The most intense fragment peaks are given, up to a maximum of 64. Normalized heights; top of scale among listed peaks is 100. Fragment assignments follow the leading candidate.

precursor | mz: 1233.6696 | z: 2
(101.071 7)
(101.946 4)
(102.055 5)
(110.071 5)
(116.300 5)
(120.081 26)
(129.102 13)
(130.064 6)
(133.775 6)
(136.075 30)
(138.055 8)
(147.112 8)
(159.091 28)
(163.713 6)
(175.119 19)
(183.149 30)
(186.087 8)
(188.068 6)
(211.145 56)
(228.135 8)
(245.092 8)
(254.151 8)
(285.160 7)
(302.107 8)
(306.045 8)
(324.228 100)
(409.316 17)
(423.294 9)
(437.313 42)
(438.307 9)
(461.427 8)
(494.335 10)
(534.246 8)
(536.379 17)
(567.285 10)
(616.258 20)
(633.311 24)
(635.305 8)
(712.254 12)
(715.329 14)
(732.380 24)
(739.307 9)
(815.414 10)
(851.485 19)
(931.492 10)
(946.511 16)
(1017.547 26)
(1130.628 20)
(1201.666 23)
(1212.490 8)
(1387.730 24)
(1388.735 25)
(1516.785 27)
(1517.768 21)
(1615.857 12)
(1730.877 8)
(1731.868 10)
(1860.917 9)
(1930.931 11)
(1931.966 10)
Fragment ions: {"175.119": "y1", "534.246": "y4", "633.311": "y5", "732.380": "y6", "946.511": "y8", "1017.547": "y9", "1130.628": "y10", "1201.666": "y11", "1387.730": "y13", "1516.785": "y14", "1615.857": "y15", "1730.877": "y16", "1930.931": "y18", "211.145": "b2", "324.228": "b3", "437.313": "b4", "536.379": "b5", "851.485": "b8", "183.149": "a2", "409.316": "a4", "102.055": "immonium E", "1388.735": "y13 isotope", "1731.868": "y16 isotope"}
Candidate peptides:
* PLLIVAEDVEGEALATLVVNNMR [very high, 99%]
Mods: none; Chemical formula: C108H184N28O35S; Error: +1.9 ppm; Bonds covered: 16 of 22; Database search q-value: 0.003; Source protein: Chaperonin GroEL 1 (groEL1, Q9KNR7); Location: 246-268; Precursor neutral mass: 2465.325 Da; Residues whose order the peaks leave open: P1-L2, A6-E7, G11-E12, T16-L17, N20-M22

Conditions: The sample was obtained from Vibrio cholerae O1 biovar El Tor str. N16961. Cells lysed by French Press, membranes pelleted by ultracentrifugation, SDS-PAGE gel cut into 10 bands, in-gel trypsin digestion, nanoLC-MS/MS on Orbitrap Fusion Lumos, data-dependent acquisition. Recorded for this sample: strain: N16961; material: membrane fraction; fraction: gel band 10. The peptides result from digestion with trypsin. Measurements were performed with Orbitrap Fusion Lumos as the instrument.